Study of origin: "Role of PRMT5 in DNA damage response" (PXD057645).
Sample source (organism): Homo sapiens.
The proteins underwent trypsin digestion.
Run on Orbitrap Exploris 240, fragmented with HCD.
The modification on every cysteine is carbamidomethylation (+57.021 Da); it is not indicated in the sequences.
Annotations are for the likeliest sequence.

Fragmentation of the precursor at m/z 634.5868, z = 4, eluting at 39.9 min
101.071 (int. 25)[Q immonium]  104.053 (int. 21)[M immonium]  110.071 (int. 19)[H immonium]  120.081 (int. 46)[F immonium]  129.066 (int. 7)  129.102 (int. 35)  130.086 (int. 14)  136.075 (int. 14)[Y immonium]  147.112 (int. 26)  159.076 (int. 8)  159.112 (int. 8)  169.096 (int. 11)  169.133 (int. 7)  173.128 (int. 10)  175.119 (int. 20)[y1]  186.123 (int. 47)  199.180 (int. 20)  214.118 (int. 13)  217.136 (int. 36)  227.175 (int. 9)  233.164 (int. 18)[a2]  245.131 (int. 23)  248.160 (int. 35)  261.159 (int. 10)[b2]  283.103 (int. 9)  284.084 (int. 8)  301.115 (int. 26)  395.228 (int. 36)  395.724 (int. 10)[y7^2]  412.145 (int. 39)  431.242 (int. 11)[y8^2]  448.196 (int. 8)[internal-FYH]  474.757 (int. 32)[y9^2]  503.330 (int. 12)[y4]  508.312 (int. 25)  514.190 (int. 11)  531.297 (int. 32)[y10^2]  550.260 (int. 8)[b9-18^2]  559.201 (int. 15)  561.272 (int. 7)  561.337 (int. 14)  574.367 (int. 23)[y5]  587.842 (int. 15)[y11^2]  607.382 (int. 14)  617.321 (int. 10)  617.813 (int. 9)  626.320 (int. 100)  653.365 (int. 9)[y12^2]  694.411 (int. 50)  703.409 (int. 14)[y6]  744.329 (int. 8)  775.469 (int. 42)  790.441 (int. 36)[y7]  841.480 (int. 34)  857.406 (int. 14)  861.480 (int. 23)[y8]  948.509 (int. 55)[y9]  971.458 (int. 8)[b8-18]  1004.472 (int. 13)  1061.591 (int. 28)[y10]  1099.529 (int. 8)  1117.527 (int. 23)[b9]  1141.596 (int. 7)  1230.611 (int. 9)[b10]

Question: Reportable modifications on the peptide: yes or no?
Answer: The answer is no.

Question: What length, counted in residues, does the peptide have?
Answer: It has 22 residues.

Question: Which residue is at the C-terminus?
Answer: Residue: arginine (R).

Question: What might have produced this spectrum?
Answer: IFYHPETTQLMILSASEATVKR (secure, 99%)

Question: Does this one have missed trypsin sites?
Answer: The chain stayed uncut after K21, which makes 1.

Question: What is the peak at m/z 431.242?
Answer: At m/z 431.242 the ion is y8^2, which denotes the last 8 residues (ASEATVKR), charge 2+.

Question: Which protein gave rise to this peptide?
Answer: RNA-binding protein FXR1 (FXR1, P51114), residues 159 to 180.